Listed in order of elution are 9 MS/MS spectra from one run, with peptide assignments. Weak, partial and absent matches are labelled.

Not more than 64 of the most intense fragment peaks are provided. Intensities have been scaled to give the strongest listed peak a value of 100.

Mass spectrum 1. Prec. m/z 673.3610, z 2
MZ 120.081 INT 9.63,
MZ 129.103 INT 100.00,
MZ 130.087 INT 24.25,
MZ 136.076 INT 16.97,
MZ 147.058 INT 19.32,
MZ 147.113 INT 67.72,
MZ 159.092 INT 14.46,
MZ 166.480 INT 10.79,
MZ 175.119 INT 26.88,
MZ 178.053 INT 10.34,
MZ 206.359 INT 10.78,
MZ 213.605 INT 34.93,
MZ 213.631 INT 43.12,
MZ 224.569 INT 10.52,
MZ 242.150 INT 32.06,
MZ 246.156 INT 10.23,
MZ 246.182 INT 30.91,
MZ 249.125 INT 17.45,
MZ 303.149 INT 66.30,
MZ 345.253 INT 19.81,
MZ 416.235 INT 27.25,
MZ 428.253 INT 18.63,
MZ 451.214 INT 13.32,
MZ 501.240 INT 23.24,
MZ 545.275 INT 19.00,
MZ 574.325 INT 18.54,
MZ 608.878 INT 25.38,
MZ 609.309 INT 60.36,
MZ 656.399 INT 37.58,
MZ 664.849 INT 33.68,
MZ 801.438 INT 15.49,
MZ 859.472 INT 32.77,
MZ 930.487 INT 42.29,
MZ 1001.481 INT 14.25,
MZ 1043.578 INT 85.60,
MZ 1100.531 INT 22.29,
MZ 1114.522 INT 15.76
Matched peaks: {"147.113": "y1 +K", "246.182": "y2 +V", "345.253": "y3 +V", "574.325": "y5 +ND", "801.438": "y7 +QV", "930.487": "y8 +E", "1043.578": "y9 +L", "303.149": "b2 +(+43.01)-MK", "416.235": "b3 +L", "545.275": "b4 +E", "1001.481": "b8", "501.240": "b8++", "1100.531": "b9 +V", "129.103": "y1-H2O", "130.087": "y1-NH3", "147.058": "a1", "664.849": "precursor-NH3++"}
Sequence: (+43.01)-MKLEQVNDVVK
Assignment confidence: 0.90
PTMs: carbamylation on the N-terminus | Share of listed intensity explained: 58% | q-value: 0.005 | From protein: Alcohol dehydrogenase 8b isoform X1 (adh8b, A0AC58H0Q9) | Precursor neutral mass: 1344.707 Da

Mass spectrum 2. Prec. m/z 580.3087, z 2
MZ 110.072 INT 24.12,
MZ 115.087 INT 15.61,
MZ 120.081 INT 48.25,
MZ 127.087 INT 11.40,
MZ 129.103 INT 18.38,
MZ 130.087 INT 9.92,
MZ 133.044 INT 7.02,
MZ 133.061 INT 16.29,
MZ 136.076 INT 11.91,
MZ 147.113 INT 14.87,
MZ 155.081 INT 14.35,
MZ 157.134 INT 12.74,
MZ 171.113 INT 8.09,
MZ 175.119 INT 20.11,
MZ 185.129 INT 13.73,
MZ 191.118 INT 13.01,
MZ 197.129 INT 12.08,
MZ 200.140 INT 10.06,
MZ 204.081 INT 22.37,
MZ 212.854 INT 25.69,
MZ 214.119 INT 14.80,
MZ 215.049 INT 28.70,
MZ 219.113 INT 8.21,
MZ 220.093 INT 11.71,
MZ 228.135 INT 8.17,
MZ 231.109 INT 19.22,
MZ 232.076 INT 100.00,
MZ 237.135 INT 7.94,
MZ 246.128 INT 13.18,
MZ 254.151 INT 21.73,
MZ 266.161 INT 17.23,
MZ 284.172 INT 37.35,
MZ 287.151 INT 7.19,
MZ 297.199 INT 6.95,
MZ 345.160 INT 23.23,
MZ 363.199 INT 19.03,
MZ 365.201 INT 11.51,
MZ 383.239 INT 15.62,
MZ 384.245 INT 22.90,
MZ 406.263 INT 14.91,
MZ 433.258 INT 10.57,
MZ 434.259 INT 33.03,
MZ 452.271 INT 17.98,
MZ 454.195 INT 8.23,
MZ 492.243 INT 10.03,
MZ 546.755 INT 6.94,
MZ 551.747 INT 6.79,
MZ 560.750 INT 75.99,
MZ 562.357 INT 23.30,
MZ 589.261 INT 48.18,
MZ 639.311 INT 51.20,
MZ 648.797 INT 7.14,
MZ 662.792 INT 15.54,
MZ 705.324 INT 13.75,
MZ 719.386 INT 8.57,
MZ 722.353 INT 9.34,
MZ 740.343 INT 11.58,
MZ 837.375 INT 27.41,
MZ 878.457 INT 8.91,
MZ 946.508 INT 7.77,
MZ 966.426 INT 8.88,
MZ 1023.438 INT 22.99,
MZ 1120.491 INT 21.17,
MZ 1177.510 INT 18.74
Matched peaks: none
Sequence: unassigned
Precursor neutral mass: 1158.603 Da

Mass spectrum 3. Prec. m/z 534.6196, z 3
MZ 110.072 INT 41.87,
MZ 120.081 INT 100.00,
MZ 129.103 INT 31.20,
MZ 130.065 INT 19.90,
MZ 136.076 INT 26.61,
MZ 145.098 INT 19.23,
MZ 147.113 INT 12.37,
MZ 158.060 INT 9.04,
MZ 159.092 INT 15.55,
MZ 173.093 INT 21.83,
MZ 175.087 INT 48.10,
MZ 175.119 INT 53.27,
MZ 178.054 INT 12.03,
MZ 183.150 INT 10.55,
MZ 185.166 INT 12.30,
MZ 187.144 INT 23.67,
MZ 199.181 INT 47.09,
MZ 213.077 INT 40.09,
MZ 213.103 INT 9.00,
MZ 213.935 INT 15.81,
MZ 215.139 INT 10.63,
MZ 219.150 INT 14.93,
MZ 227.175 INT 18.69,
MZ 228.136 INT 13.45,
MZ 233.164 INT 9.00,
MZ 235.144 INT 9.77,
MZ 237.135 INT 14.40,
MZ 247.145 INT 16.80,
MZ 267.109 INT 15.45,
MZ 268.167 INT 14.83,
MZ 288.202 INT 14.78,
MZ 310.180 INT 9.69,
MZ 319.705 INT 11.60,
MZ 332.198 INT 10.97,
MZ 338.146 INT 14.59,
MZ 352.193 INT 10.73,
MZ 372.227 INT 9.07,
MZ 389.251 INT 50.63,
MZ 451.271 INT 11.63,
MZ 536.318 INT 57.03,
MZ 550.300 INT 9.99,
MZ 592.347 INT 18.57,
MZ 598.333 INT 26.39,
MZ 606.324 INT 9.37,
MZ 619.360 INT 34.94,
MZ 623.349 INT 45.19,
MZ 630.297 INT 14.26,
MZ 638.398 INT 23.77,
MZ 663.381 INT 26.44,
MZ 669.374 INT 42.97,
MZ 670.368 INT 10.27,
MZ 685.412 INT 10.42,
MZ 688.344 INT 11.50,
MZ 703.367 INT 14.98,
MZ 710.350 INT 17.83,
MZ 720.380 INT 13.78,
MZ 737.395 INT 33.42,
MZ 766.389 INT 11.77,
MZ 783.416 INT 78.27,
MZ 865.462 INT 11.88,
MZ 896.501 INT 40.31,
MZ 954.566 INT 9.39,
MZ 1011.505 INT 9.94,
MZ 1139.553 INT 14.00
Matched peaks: {"175.119": "y1 +R", "288.202": "y2 +I", "389.251": "y3 +T", "536.318": "y4 +F", "623.349": "y5 +S", "737.395": "y6 +N", "1139.553": "y9 +EAW(+15.99)", "688.344": "y11++ +VH", "227.175": "b2 +II", "592.347": "b5 +VHE", "663.381": "b6 +A", "332.198": "b6++", "865.462": "b7 +W(+15.99)", "372.227": "y3-NH3", "606.324": "y5-NH3", "720.380": "y6-NH3", "630.297": "y10-NH3++", "199.181": "a2", "187.144": "int(TI-CO)", "215.139": "int(TI)", "237.135": "int(VH)", "267.109": "int(HE)", "338.146": "int(HEA)", "110.072": "immonium H", "120.081": "immonium F", "159.092": "immonium W"}
Sequence: IIVHEAW(+15.99)NSFTIR
Assignment confidence: 0.90
PTMs: oxidation on W7 | Share of listed intensity explained: 48% | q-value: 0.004 | From protein: pancreatic elastase II (ela2l, Q7SZ51) | Precursor neutral mass: 1600.837 Da

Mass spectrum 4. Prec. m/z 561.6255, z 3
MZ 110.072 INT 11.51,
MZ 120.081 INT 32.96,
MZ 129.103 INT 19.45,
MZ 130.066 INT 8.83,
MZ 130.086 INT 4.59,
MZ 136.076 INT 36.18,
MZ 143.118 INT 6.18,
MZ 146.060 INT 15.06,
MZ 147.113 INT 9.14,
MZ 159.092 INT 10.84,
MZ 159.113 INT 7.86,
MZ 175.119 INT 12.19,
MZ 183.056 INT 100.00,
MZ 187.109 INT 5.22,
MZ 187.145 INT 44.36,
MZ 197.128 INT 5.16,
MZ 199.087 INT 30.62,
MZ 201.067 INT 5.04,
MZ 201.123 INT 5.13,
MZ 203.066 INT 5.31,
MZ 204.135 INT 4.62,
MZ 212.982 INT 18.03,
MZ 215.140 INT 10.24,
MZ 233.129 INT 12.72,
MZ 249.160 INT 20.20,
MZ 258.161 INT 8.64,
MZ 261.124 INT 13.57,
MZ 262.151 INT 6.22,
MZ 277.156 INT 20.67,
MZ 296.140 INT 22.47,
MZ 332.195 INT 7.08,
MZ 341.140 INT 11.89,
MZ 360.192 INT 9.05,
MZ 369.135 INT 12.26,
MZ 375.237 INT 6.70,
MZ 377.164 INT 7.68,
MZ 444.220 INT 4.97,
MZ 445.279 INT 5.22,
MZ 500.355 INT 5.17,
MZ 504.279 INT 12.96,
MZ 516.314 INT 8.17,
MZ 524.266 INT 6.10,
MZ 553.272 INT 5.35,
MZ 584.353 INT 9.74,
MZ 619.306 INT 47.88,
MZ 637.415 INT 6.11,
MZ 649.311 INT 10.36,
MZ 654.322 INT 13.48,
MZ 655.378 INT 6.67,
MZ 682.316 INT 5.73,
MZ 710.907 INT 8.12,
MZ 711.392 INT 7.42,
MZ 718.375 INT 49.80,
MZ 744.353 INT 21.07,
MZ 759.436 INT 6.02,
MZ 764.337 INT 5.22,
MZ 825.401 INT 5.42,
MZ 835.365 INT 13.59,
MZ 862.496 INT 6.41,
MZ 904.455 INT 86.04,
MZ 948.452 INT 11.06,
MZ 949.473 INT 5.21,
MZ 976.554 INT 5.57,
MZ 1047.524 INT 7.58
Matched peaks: {"175.119": "y1 +R", "262.151": "y2 +S", "649.311": "y5 +HYS", "764.337": "y6 +N(+0.98)", "835.365": "y7 +A", "948.452": "y8 +I", "1047.524": "y9 +V", "524.266": "y9++", "654.322": "y11++ +PY", "277.156": "b2 +IY", "249.160": "a2", "110.072": "immonium H", "136.076": "immonium Y"}
Sequence: IYVPYVIAN(+0.98)HYSSR
Assignment confidence: 0.95
PTMs: deamidation on N9 | Share of listed intensity explained: 18% | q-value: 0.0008 | Precursor neutral mass: 1681.855 Da

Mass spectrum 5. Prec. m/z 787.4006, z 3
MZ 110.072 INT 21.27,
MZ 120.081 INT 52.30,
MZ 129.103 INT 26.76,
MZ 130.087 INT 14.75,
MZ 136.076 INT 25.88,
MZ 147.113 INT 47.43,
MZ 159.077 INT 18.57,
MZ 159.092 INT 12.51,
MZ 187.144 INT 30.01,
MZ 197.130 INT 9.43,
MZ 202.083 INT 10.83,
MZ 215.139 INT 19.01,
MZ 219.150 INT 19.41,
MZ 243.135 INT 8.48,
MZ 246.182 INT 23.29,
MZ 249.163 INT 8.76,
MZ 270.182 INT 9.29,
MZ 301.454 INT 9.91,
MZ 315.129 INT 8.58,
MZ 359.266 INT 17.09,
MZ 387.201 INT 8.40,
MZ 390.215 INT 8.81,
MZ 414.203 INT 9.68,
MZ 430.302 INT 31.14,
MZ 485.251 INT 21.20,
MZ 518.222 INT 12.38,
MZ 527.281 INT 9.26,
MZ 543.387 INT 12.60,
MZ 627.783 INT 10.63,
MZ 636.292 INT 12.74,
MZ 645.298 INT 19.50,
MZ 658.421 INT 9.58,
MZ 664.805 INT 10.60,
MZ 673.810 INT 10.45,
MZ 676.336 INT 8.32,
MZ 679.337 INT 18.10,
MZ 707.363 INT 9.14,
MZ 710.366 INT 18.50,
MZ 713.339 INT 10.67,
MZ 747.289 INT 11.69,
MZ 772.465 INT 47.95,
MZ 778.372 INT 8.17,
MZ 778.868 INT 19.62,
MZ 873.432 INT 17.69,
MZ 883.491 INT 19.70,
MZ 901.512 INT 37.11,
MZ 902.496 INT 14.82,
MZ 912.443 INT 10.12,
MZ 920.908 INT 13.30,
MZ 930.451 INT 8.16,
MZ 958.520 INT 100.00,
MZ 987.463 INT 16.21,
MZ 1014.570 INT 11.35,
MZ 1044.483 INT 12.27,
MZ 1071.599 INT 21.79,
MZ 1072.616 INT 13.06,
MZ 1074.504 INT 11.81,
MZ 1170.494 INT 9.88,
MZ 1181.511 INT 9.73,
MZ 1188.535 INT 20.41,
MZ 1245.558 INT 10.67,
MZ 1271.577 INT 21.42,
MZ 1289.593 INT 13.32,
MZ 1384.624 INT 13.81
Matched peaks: none
Sequence: not identified
Precursor neutral mass: 2359.180 Da

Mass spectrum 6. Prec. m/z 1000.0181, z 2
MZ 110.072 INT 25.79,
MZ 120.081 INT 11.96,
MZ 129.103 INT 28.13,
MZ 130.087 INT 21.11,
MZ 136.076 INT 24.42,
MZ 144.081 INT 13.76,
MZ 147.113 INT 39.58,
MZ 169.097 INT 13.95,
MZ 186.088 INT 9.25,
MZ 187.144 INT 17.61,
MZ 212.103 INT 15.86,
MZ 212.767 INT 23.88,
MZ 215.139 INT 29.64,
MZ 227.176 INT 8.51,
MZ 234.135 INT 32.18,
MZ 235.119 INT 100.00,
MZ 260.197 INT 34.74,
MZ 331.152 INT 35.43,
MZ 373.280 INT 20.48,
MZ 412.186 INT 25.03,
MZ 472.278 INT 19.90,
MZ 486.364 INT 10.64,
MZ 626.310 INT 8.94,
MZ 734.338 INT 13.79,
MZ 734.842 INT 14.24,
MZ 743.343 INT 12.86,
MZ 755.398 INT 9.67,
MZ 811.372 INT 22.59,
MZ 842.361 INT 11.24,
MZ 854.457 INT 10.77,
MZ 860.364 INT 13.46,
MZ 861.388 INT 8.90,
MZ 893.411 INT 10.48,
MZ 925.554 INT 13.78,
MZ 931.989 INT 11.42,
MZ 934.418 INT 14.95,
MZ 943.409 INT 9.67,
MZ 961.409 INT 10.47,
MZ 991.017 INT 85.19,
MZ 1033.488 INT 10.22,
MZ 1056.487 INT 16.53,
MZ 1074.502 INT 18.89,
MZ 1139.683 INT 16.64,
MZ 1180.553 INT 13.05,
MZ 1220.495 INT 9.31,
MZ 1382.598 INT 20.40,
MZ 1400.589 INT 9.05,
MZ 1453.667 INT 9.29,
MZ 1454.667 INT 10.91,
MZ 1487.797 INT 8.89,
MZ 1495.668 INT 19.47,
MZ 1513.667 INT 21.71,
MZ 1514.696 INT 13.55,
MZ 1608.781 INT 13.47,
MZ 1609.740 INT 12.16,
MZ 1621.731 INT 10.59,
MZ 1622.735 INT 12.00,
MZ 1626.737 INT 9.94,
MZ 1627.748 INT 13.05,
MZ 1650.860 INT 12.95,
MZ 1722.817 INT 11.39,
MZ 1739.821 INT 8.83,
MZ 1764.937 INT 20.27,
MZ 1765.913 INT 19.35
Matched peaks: {"147.113": "y1 +K", "260.197": "y2 +I", "373.280": "y3 +L", "486.364": "y4 +L", "1139.683": "y10", "1487.797": "y13 +NSF", "1650.860": "y14 +Y", "1764.937": "y15 +N", "235.119": "b2 +HP", "860.364": "b7", "961.409": "b8 +T", "1074.502": "b9 +I", "1400.589": "b12 +N(-17.03)ND", "1513.667": "b13 +I", "1626.737": "b14 +L", "1739.821": "b15 +L", "129.103": "y1-H2O", "130.087": "y1-NH3", "331.152": "b3-H2O", "842.361": "b7-H2O", "943.409": "b8-H2O", "1056.487": "b9-H2O", "1382.598": "b12-H2O", "1495.668": "b13-H2O", "1609.740": "b14-NH3", "1722.817": "b15-NH3", "991.017": "precursor-H2O++", "187.144": "int(TI-CO)", "212.103": "int(PN)", "215.139": "int(TI)", "227.176": "int(IL)", "110.072": "immonium H", "120.081": "immonium F", "136.076": "immonium Y", "1627.748": "b14 13C"}
Sequence: HPNYNSFTIN(-17.03)NDILLIK
Assignment confidence: 0.35
Lower-ranked matches: HPNYNSFTINN(-17.03)DILLIK (0.35)
Precursor neutral mass: 1998.022 Da

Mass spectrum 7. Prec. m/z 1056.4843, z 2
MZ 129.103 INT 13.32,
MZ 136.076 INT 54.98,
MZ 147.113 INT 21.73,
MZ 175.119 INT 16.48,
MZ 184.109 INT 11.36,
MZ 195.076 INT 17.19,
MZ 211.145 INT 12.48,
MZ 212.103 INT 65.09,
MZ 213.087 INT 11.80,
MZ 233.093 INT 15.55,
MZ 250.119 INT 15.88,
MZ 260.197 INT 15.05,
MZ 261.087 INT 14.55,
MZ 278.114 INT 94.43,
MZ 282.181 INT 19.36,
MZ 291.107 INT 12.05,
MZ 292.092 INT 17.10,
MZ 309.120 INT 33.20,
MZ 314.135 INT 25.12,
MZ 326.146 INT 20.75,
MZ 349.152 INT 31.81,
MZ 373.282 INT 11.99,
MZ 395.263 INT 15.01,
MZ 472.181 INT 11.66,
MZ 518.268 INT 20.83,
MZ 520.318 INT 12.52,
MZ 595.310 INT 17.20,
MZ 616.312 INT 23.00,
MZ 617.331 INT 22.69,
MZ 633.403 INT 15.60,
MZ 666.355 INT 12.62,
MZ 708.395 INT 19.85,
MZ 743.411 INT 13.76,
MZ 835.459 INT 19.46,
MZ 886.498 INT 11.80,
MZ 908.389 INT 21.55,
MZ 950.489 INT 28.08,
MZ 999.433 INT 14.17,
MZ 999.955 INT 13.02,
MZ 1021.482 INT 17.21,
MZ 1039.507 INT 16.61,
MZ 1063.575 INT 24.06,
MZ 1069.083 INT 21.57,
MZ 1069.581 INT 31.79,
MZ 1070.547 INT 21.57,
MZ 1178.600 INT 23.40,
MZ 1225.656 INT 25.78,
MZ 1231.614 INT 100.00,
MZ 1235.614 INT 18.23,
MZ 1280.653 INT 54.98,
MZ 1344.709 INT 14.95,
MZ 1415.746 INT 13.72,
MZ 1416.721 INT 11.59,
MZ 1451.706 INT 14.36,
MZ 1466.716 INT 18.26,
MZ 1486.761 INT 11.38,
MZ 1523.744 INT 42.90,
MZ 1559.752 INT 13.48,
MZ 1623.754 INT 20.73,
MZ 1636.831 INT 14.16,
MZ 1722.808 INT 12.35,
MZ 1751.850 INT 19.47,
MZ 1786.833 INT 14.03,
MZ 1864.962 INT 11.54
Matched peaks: {"147.113": "y1 +K", "260.197": "y2 +I", "373.282": "y3 +L", "520.318": "y4 +M(+15.99)", "633.403": "y5 +I", "835.459": "y7 +SD", "950.489": "y8 +D", "1063.575": "y9 +L", "1178.600": "y10 +D", "1451.706": "y12 +SW", "1623.754": "y13 +D(+57.02)", "1786.833": "y14 +Y", "212.103": "b2 +NP", "326.146": "b3 +N", "129.103": "y1-H2O", "1559.752": "y13-CH4SO", "195.076": "b2-NH3", "309.120": "b3-NH3", "472.181": "b4-NH3", "184.109": "a2", "136.076": "immonium Y"}
Sequence: NPNYD(+57.02)SWDLDSDIM(+15.99)LIK
Assignment confidence: 0.75
Precursor neutral mass: 2110.954 Da

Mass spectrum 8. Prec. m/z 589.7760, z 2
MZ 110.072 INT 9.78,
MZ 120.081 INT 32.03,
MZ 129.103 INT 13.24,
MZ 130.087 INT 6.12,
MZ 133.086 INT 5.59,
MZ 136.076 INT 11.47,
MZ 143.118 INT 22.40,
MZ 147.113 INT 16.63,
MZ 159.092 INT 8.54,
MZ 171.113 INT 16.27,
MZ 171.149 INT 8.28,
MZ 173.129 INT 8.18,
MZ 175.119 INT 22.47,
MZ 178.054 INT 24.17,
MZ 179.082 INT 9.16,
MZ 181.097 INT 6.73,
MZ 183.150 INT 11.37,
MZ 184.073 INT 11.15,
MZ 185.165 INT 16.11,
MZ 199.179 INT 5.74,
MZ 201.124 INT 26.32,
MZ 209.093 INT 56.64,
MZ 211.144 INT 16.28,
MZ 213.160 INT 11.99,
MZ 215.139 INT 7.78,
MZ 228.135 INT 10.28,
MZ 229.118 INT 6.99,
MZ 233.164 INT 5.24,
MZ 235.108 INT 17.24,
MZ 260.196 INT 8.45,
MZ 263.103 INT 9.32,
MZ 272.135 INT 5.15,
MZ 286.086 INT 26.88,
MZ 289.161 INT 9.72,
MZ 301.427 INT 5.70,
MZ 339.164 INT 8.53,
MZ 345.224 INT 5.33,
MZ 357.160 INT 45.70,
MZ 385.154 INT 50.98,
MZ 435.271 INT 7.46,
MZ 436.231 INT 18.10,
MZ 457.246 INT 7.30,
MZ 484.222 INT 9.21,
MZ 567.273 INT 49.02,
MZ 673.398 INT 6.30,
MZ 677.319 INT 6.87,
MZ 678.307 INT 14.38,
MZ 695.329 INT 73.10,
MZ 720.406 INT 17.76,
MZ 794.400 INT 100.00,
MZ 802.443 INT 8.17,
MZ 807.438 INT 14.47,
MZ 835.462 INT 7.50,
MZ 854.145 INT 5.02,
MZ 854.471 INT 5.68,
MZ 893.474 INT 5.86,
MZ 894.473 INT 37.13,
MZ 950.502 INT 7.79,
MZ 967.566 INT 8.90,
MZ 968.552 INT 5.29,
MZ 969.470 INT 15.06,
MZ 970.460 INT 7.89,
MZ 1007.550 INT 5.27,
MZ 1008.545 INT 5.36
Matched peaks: {"175.119": "y1 +R", "289.161": "y2 +N", "436.231": "y3 +F", "567.273": "y4 +M", "695.329": "y5 +Q", "794.400": "y6 +V", "893.474": "y7 +V", "286.086": "b3 +C(+39.99)AA", "385.154": "b4 +V", "484.222": "b5 +V", "272.135": "y2-NH3", "678.307": "y5-NH3", "357.160": "a4", "120.081": "immonium F"}
Sequence: C(+39.99)AAVVQMFNR
Assignment confidence: 0.70
Precursor neutral mass: 1177.537 Da

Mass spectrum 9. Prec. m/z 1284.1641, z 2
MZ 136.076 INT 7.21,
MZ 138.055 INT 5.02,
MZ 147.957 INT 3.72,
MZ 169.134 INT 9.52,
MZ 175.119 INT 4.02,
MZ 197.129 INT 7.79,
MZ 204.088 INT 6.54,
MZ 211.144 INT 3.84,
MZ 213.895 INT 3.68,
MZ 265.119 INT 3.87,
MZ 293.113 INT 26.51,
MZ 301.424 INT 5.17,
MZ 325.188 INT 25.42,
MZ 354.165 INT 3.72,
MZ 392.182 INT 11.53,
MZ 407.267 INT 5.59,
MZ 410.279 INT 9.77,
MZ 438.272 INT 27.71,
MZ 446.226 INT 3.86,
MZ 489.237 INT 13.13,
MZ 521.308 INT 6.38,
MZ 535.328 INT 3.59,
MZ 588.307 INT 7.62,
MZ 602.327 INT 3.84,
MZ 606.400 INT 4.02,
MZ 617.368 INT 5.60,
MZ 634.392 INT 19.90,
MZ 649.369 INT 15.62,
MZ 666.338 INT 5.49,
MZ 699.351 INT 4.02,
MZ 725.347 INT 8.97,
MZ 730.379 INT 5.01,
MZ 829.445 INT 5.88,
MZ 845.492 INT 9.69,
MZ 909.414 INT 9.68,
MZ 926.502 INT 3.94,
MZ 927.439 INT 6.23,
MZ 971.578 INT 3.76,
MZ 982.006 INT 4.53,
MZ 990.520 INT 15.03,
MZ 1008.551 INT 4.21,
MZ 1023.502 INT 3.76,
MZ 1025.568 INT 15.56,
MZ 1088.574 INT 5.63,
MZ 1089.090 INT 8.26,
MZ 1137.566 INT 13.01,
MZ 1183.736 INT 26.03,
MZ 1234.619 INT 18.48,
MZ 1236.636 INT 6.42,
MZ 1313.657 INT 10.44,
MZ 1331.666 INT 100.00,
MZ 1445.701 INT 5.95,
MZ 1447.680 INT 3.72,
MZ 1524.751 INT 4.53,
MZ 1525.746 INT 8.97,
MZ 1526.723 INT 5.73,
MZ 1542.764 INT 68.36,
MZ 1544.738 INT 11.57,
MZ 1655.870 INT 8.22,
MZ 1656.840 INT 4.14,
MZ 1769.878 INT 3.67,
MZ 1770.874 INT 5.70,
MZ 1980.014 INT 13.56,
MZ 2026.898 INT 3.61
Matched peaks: {"725.347": "y6", "1137.566": "y9 +PLW(+15.99)", "1234.619": "y10 +P", "1331.666": "y11 +P", "666.338": "y11++", "1445.701": "y12 +N", "1542.764": "y13 +P", "1655.870": "y14 +L", "1769.878": "y15 +N", "1980.014": "y17 +PL", "990.520": "y17++", "1088.574": "y19++ +PV", "293.113": "b2 +YE", "392.182": "b3 +V", "489.237": "b4 +P", "588.307": "b5 +V", "1025.568": "b9", "909.414": "y7-H2O", "1313.657": "y11-H2O", "1524.751": "y13-H2O", "1525.746": "y13-NH3", "982.006": "y17-NH3++", "1008.551": "b9-NH3", "265.119": "a2", "169.134": "int(VP-CO)", "197.129": "int(VP)", "211.144": "int(PL)", "325.188": "int(PLN)", "407.267": "int(PVPL)", "438.272": "int(PLNL)", "521.308": "int(PVPLN)", "535.328": "int(PLNLP)", "634.392": "int(PVPLNL)", "649.369": "int(PLNLPN)", "136.076": "immonium Y", "1770.874": "y15 13C"}
Sequence: YEVPVPLNLPNPPPLW(+15.99)GEQTYK
Assignment confidence: 0.65
Lower-ranked matches: YEVPVPLNLPNPPP(+15.99)LWGEQTYK (0.05)
Precursor neutral mass: 2566.314 Da

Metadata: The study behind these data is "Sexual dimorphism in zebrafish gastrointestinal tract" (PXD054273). The sample material stems from Danio rerio. Experimental condition: material: gastrointestinal tract. Protein cleavage by trypsin. Acquired on Q Exactive HF with HCD.